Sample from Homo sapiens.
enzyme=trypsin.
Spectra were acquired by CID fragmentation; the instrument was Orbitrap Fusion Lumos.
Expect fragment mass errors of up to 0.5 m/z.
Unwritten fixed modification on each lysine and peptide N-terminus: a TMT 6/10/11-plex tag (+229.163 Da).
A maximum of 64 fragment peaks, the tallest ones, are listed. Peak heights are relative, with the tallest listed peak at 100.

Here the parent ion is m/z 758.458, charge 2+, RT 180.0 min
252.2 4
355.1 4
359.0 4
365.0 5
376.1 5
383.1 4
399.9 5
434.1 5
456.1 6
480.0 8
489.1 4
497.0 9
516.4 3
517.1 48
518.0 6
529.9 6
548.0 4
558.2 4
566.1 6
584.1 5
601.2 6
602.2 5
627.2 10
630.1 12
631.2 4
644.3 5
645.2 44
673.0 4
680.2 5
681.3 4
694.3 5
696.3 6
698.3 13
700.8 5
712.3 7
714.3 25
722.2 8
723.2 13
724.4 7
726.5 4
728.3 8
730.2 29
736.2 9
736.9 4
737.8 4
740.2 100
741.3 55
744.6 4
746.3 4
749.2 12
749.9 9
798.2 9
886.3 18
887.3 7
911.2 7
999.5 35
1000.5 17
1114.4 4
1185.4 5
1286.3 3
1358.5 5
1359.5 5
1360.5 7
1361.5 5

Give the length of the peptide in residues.
The peptide is 12 residues long.

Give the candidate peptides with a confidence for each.
TADIPALFLLGR
How sure: very likely

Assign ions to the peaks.
489.1 [a3], 517.1 [b3], 518.0 [b3 iso1], 630.1 [b4], 631.2 [b4 iso1], 749.2 [p-H2O(2+)], 798.2 [b6], 886.3 [y8], 887.3 [y8 iso1], 911.2 [b7], 999.5 [y9], 1000.5 [y9 iso1], 1114.4 [y10]

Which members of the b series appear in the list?
b3, b4, b6 and b7.

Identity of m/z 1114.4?
m/z: 1114.4 | Ion: y10 | Description: the last 10 residues (DIPALFLLGR), charge 1+

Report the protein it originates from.
Protease-associated domain-containing protein 1 (PRADC1, Q9BSG0), residues 136 to 147.